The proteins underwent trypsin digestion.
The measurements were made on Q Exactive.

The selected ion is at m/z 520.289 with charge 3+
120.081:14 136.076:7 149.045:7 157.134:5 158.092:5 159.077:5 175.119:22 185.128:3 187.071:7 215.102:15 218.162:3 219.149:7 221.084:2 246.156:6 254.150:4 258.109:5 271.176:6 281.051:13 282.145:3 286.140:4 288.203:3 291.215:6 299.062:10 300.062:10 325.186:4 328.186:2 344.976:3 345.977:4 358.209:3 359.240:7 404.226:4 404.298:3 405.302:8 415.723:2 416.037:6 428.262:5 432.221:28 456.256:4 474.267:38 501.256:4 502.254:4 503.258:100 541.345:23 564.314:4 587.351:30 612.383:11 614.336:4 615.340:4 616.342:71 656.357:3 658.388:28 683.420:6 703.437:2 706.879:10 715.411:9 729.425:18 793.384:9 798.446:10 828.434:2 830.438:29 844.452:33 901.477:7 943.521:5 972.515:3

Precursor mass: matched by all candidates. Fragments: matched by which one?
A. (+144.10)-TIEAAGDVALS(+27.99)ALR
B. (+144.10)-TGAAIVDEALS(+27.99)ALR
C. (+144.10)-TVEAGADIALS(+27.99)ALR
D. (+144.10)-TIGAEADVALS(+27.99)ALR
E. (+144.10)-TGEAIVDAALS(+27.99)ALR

Candidate E, (+144.10)-TGEAIVDAALS(+27.99)ALR.

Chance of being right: 0.90
Peak labels:
* 503.258 = b4
* 616.342 = b5
* 474.267 = y4
* 844.452 = y8
* 587.351 = y5
* 830.438 = b7
* 432.221 = b3
* 658.388 = y6
* 175.119 = y1
* 729.425 = y7
* 215.102 = internal VD
* 715.411 = b6
* 359.240 = y3
* 901.477 = b8
* 187.071 = internal GE
* 246.156 = b1
* 271.176 = y2-NH3
* 943.521 = y9
* 258.109 = internal GEA
* 159.077 = internal GE-CO
* 157.134 = internal AI-CO
* 158.092 = y1-NH3
* 456.256 = y4-H2O
* 404.226 = a3
* 286.140 = internal VDA
* 972.515 = b9
* 288.203 = y2
* 218.162 = a1
* 185.128 = internal AI
* 328.186 = internal IVD